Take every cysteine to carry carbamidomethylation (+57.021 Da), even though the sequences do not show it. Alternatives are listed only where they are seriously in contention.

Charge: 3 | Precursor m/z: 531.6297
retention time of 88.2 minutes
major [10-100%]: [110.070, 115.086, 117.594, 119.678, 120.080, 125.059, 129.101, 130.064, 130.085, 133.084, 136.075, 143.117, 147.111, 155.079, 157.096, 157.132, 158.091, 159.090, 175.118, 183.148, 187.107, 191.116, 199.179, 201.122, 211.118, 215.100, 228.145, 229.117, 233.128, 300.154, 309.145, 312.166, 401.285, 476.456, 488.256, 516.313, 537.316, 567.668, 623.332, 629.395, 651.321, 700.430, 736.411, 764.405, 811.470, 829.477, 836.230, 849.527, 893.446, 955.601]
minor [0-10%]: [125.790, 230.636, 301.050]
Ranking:
1. ARPYYLEALDLLR | very high
Modifications: none
Theoretical neutral mass: 1591.8722 Da
Cleavages seen: 9 of 12
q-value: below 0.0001
Protein: Uncharacterized protein (NITMOv2_2444, A0A0K2GE28)
Residues: 101-113
Species: Nitrospira moscoviensis
Order taken from the database: A1-R2, P3-Y4
Peak identities:
m/z 136.075: immonium Y
m/z 158.091: y1-NH3
m/z 175.118: y1
m/z 201.122: int. LD-CO
m/z 211.118: b2-NH3
m/z 228.145: b2
m/z 229.117: int. LD
m/z 300.154: int. ALD
m/z 401.285: y3
m/z 488.256: b4
m/z 516.313: y4
m/z 629.395: y5
m/z 651.321: b5
m/z 700.430: y6
m/z 736.411: a6
m/z 764.405: b6
m/z 811.470: y7-H2O
m/z 829.477: y7
m/z 893.446: b7

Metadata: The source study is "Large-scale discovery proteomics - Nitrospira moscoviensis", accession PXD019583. Source organism: Nitrospira moscoviensis. Experimental condition: run type: fraction series; strain: M-1; genome: NZ_CP011801.1; material: cells; medium: NOB mineral salts medium with nitrite; setting: membrane bioreactor, steady state; extract: soluble protein fraction, high pH reversed-phase fractionated; fraction: high pH fraction 6. The protease here was trypsin. The instrument used was Q Exactive.